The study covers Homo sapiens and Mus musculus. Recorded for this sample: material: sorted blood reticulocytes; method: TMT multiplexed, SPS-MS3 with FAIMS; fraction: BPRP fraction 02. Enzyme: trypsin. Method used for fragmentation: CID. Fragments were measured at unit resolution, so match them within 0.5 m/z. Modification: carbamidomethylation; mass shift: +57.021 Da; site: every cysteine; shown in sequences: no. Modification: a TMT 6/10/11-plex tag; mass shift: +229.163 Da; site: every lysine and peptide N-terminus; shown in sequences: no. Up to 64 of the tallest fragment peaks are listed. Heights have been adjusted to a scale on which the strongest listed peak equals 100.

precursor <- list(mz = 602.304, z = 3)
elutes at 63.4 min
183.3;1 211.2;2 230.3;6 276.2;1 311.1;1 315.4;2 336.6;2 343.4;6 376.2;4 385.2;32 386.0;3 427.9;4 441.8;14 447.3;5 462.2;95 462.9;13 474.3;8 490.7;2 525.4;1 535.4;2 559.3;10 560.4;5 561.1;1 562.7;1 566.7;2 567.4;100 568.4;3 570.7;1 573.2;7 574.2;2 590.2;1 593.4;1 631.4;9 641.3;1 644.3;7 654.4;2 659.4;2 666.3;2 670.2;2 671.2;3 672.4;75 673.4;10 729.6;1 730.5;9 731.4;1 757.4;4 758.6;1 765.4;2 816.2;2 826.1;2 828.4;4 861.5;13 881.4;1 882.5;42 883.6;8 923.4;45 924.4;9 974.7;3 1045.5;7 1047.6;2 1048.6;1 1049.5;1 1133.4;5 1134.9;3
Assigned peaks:
385.2 b5++
441.8 b6++
462.2 y7++
559.3 b3+
567.4 y9++
644.3 a4+
659.4 y11++
666.3 y5+
672.4 b4+
673.4 b4+ iso1
882.5 b6+
883.6 b6+ iso1
923.4 y7+
924.4 y7+ iso1
1133.4 y9+
Sequence: EEAIPLPCMCVTR
How sure: very strong, 99%
Alternative assignments: none
Modifications: only the fixed ones
Chemical formula: C73[13C]4H130N19[15N]O23S3
Matched intensity: 74%
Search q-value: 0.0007
Neutral mass: 1803.890 Da